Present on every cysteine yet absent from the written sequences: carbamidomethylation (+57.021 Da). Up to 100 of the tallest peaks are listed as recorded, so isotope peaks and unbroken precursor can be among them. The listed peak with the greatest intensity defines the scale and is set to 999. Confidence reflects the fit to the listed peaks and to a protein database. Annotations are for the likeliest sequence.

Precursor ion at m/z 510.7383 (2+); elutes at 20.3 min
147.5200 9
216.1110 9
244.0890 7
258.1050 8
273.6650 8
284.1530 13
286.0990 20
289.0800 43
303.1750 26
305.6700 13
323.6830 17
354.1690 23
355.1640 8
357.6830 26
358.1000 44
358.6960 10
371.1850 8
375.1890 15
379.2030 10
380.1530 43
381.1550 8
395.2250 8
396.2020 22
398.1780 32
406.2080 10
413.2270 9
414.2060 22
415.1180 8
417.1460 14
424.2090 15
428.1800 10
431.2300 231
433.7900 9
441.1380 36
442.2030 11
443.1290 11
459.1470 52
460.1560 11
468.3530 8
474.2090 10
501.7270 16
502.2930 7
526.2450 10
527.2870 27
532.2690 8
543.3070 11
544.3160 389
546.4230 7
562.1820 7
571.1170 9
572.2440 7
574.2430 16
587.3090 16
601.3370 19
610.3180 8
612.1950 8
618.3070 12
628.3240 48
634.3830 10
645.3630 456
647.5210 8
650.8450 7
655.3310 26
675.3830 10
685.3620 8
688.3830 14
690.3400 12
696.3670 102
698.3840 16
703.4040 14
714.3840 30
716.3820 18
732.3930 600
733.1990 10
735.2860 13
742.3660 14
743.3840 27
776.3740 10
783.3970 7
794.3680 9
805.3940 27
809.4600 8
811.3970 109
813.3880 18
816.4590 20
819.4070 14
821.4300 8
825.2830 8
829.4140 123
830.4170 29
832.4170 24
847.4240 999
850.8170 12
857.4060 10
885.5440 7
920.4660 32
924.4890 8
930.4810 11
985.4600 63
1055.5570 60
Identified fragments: 303.1750 -> y2 | 431.2300 -> y3 | 544.3160 -> y4 | 645.3630 -> y5 | 732.3930 -> y6 | 847.4240 -> y7 | 424.2090 -> y7++ | 289.0800 -> b2 | 414.2060 -> y3-NH3 | 527.2870 -> y4-NH3 | 628.3240 -> y5-NH3 | 714.3840 -> y6-H2O | 829.4140 -> y7-H2O | 358.1000 -> b3-H2O | 459.1470 -> b4-H2O | 572.2440 -> b5-H2O | 501.7270 -> parent-H2O++ | 830.4170 -> y7-H2O isotope
Interpretation: [Acetyl]-MDSTLQQR
ID confidence: confident
Molecular formula: C40H69N13O16S | Explained intensity: 70% | Cleavages seen: 6 of 7 | Protein: WD40 repeat-like protein (PDIGIT_LOCUS4540, A0A9W4UAS0) | Taxon: Periconia digitata | Neutral mass: 1019.462 Da

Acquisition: The sample comes from Periconia digitata. Peptides were generated by digestion with trypsin. Acquired on timsTOF Pro.